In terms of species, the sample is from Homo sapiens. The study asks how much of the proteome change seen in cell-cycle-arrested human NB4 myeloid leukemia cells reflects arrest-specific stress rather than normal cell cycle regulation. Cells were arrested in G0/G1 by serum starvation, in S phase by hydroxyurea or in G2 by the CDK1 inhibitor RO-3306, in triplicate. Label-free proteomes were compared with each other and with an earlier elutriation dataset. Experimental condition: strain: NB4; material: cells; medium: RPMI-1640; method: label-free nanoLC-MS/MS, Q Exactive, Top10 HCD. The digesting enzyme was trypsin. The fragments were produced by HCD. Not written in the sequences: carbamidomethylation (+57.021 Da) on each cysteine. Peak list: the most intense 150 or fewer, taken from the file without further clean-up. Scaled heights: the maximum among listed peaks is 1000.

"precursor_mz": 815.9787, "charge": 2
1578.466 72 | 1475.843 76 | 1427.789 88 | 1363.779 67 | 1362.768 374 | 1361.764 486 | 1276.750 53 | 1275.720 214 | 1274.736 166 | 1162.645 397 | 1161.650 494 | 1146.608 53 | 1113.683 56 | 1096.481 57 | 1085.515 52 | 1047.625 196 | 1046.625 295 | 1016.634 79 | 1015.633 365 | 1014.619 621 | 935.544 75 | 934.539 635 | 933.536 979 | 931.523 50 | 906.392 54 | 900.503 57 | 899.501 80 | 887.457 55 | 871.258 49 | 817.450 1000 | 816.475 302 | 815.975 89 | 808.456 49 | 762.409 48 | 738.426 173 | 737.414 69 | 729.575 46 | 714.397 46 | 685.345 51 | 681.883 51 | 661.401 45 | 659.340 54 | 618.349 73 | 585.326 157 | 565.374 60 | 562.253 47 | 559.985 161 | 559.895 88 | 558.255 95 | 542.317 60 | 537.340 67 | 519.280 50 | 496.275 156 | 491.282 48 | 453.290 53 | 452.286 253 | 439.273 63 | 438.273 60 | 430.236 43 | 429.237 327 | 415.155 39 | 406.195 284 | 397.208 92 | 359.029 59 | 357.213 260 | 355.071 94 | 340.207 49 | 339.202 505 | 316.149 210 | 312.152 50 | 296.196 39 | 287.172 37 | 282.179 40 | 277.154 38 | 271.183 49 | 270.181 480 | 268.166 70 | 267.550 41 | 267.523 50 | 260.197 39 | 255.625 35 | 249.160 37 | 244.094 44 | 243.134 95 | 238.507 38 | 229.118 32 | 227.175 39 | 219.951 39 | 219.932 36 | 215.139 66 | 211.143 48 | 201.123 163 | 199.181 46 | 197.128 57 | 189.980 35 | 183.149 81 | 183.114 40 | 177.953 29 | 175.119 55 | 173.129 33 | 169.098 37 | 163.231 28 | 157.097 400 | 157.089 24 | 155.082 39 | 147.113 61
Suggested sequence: (+43.01)-IISLDLPVAEVYKK, 0.90
Mods: carbamylation on the N-terminus; Bond coverage: 10 of 13; Protein match: E3 ubiquitin-protein ligase UBR4 (UBR4, Q5T4S7); Organism: Homo sapiens; Neutral mass: 1629.943 Da
Assigned peaks: y1 (147.113), b1 (157.097), int. IS-CO (173.129), int. IS-H2O (183.114), int. LP-CO (183.149), int. PV (197.128), int. IS (201.123), int. LP (211.143), int. LD (229.118), int. PVA (268.166), b2 (270.181), b2 13C (271.183), int. SLD (316.149), b3-H2O (339.202), b3-H2O 13C (340.207), b3 (357.213), int. PVAE (397.208), int. ISLD (429.237), int. ISLD 13C (430.236), y3 (438.273), b4-H2O (452.286), b4-H2O 13C (453.290), int. PVAEV (496.275), y4 (537.340), b5 (585.326), int. PVAEVY (659.340), y6 (737.414), p(2+) (815.975), y8 (933.536), y8 13C (934.539), y8 13C2 (935.544), y9 (1046.625), y9 13C (1047.625), y10 (1161.650), y10 13C (1162.645), y11 (1274.736), y12 (1361.764), y12 13C (1362.768), y12 13C2 (1363.779)